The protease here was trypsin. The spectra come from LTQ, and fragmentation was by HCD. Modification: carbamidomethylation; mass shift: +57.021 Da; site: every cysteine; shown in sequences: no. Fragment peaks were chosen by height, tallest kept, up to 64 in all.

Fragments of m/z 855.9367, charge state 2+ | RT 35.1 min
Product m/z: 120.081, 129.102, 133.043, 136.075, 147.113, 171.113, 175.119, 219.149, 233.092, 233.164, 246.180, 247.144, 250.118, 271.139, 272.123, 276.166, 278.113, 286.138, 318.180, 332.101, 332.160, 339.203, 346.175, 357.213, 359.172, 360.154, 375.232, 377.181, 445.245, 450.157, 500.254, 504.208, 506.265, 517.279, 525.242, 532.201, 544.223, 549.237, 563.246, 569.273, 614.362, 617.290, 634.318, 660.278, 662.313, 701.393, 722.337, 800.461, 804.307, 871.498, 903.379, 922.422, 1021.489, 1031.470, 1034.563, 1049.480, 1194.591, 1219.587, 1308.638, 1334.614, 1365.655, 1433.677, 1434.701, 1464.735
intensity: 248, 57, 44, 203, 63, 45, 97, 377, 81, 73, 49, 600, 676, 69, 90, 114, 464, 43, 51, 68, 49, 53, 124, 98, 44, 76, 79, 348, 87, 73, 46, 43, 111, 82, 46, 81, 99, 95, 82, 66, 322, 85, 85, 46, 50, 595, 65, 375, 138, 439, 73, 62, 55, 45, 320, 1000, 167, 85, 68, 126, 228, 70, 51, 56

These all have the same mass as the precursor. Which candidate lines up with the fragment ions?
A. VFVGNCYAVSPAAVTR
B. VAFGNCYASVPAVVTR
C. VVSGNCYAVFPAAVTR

Option A, VFVGNCYAVSPAAVTR.

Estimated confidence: 99%
Peak annotations: {"120.081": "imm(F)", "133.043": "imm(C(cam))", "136.075": "imm(Y)", "171.113": "internal AV", "175.119": "y1", "219.149": "a2", "247.144": "b2", "271.139": "internal VGN", "276.166": "y2", "332.101": "internal GNC", "339.203": "internal PAAV", "375.232": "y3", "500.254": "b5-NH3", "517.279": "b5", "614.362": "y6", "660.278": "b6-NH3", "701.393": "y7", "800.461": "y8", "871.498": "y9", "1034.563": "y10", "1194.591": "y11", "1308.638": "y12", "1365.655": "y13", "1464.735": "y14"}
Looks chimeric with: NYVDGIPTETDMEVK (2+), giving y1 147.113, y2 246.180, b2 278.113, b3 377.181, y4 506.265, b6 662.313, y6 722.337, y9 1049.480, y11 1219.587, y12 1334.614, y13 1433.677